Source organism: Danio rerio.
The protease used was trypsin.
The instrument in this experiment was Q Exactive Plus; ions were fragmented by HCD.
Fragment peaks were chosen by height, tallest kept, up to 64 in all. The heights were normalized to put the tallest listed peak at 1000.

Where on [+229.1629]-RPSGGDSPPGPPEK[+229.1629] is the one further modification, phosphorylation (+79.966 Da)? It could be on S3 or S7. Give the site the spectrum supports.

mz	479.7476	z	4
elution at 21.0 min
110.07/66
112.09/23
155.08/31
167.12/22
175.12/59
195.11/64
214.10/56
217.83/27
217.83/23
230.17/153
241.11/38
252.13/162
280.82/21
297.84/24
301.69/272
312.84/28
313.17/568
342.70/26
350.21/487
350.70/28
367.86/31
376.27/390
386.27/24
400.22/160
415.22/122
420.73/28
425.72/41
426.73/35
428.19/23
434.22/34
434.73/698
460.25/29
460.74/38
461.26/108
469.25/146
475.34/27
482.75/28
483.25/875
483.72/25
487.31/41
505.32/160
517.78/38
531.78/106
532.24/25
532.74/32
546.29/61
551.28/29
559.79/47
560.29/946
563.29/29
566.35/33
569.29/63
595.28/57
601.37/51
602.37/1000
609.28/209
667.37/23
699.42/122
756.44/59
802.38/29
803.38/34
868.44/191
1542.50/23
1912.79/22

Ion evidence (b5^2+ at 342.70 and b6^2+ at 400.22) fits S7, not S3. S7 is the site: [+229.1629]-RPSGGDS[+79.9663]PPGPPEK[+229.1629].

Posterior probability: 0.99
Interpreted peaks:
- y1, 376.27
- y2, 505.32
- y3, 602.37
- y3^2+, 301.69
- y4, 699.42
- y4^2+, 350.21
- y5, 756.44
- b1, 386.27
- b5^2+, 342.70
- b6^2+, 400.22
- b7^2+, 483.72
- b8^2+, 532.24
- b10^2+, 609.28
- y2-H2O, 487.31
- b5-NH3, 667.37
- b7-H3PO4, 868.44
- b7-H3PO4^2+, 434.73
- b8-H3PO4^2+, 483.25
- b9-H3PO4^2+, 531.78
- b10-H3PO4^2+, 560.29
- PG internal, 155.08
- PP-CO internal, 167.12
- PP internal, 195.11
- PPG internal, 252.13
- imm. R-NH3, 112.09
- cleaved tag, 230.17
- b8^2+ 13C, 532.74